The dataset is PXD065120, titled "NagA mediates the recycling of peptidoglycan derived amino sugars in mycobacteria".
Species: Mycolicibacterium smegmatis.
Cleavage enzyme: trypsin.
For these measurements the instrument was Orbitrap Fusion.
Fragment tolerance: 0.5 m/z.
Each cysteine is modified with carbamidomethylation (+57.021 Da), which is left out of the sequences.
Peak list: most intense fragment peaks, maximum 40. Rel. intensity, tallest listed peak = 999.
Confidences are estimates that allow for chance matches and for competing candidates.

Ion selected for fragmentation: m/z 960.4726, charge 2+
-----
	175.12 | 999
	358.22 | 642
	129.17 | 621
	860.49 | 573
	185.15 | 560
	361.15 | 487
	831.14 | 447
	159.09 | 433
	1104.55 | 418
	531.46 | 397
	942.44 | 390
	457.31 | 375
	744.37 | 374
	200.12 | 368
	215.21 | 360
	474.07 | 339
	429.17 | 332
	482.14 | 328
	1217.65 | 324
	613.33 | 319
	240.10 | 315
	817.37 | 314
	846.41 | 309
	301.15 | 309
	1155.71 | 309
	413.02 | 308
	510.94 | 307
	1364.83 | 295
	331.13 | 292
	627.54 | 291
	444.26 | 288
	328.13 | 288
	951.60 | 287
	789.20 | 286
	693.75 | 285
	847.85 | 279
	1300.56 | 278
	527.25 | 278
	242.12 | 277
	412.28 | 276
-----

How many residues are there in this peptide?
The peptide is 18 residues long.

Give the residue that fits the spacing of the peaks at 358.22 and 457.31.
With a residue mass of 99.07, valine (V) matches the gap of 99.09.

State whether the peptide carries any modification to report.
Yes. Modification entry: oxidation on M7.

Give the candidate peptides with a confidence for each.
TGAQVVM[+15.9949]LDEPTSAISER (almost certain, 99%)

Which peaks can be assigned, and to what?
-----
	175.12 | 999 [y1]
	358.22 | 642 [b4]
	129.17 | 621 [unknown]
	860.49 | 573 [y8]
	185.15 | 560 [unknown]
	361.15 | 487 [unknown]
	831.14 | 447 [unknown]
	159.09 | 433 [b2]
	1104.55 | 418 [y10]
	531.46 | 397 [unknown]
	942.44 | 390 [unknown]
	457.31 | 375 [b5]
	744.37 | 374 [unknown]
	200.12 | 368 [unknown]
	215.21 | 360 [unknown]
	474.07 | 339 [unknown]
	429.17 | 332 [unknown]
	482.14 | 328 [unknown]
	1217.65 | 324 [y11]
	613.33 | 319 [unknown]
	240.10 | 315 [unknown]
	817.37 | 314 [unknown]
	846.41 | 309 [y15(2+)]
	301.15 | 309 [unknown]
	1155.71 | 309 [unknown]
	413.02 | 308 [unknown]
	510.94 | 307 [unknown]
	1364.83 | 295 [y12]
	331.13 | 292 [unknown]
	627.54 | 291 [unknown]
	444.26 | 288 [unknown]
	328.13 | 288 [unknown]
	951.60 | 287 [precursor-H2O(2+)]
	789.20 | 286 [unknown]
	693.75 | 285 [unknown]
	847.85 | 279 [unknown]
	1300.56 | 278 [unknown]
	527.25 | 278 [unknown]
	242.12 | 277 [unknown]
	412.28 | 276 [unknown]
-----

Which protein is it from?
Ribose transport ATP-binding protein RbsA (MSMEG_3602, A0QYB7), residues 159 to 176.

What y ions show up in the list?
y1, y8, y10, y11, y12 and y15.

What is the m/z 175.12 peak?
Identity of m/z 175.12: y1 - the last residue (R), charge 1+.